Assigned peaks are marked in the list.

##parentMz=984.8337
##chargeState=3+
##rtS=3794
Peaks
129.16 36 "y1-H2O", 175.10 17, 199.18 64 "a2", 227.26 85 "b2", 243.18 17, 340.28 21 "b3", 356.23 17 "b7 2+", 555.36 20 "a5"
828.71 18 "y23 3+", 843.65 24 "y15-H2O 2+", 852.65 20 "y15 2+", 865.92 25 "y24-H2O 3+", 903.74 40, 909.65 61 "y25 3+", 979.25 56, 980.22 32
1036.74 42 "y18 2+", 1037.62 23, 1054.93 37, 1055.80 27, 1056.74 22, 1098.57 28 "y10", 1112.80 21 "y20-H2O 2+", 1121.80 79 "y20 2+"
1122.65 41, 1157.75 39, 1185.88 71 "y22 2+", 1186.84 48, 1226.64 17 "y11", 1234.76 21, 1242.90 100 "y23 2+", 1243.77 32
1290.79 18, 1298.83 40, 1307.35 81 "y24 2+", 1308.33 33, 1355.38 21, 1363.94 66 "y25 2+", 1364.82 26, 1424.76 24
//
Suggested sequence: LLLENGAGINTH(+15.99)SNEFKESALTLACYK
Match confidence: 35%
Other possibilities: another sequence or form [65%]

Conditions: This sample is of Mus musculus origin. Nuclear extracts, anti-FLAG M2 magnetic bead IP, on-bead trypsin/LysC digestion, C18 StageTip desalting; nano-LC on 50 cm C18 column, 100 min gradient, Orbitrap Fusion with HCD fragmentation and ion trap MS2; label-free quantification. The sample: strain: TX1072 female embryonic stem cell line or derived clone; material: embryonic stem cell nuclear extract; extract: anti-FLAG immunoprecipitation, on-bead digest. The protease used was trypsin. Run on Orbitrap Fusion, fragmented with HCD. Low-resolution MS/MS; allow 0.5 m/z on fragment masses.